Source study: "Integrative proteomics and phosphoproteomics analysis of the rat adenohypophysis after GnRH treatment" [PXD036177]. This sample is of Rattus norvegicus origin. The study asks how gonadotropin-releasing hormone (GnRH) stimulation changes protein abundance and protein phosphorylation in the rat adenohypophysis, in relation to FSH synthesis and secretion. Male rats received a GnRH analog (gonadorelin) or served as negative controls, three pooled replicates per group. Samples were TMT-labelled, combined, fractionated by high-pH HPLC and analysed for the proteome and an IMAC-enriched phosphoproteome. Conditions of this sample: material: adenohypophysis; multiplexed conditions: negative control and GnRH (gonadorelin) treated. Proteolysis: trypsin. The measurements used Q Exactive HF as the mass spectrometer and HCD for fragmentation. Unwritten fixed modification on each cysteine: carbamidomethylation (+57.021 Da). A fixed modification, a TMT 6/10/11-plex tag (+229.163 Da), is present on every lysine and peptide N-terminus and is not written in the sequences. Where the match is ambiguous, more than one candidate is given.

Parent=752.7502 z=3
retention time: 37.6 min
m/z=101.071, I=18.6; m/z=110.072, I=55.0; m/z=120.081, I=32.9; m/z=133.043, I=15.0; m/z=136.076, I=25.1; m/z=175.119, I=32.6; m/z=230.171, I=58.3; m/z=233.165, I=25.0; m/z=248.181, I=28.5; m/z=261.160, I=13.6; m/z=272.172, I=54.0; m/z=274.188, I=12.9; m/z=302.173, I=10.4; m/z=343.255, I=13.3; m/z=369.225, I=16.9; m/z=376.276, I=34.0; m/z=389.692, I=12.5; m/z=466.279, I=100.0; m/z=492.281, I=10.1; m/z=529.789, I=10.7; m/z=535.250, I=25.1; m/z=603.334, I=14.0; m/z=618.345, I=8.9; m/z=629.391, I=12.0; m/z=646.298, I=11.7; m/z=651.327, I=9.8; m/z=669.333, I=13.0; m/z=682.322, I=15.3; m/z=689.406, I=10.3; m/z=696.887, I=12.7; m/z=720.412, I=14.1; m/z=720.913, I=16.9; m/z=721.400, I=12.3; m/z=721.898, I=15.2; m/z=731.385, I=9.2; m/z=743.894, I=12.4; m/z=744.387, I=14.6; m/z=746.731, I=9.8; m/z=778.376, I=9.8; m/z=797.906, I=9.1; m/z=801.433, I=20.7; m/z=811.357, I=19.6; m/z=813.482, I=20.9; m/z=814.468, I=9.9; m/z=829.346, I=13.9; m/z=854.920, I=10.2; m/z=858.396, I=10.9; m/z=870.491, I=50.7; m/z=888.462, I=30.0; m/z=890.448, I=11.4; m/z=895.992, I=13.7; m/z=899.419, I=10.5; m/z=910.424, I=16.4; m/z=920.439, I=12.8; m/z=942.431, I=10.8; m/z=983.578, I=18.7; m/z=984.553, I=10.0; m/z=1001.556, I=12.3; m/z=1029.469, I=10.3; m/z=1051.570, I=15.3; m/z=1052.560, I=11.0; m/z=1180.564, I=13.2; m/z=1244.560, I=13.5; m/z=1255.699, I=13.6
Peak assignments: [(466.279, "y4"), (230.171, "tag ion"), (110.072, "immonium H"), (272.172, "y2"), (870.491, "y8"), (175.119, "y1"), (888.462, "b7"), (813.482, "y7"), (801.433, "b6"), (983.578, "y9"), (101.071, "immonium Q"), (369.225, "y3"), (603.334, "y5"), (895.992, "b16 2+"), (1255.699, "y12"), (343.255, "b1"), (1001.556, "b8"), (629.391, "b4"), (302.173, "y5 2+"), (746.731, "p-H2O 3+")]
Potential peptides:
1. LASQGDSIGSQLGPIHPPPR (near certain)
PTMs: only the fixed ones | Monoisotopic mass: 2255.2225 Da | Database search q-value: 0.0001 | Protein: Far upstream element-binding protein 2 (Khsrp, Q99PF5) | Protein's organism: Rattus norvegicus | Precursor neutral mass: 2255.229 Da | Order taken from the database: A2-Q4, G5-D6, G9-Q11, P14-I15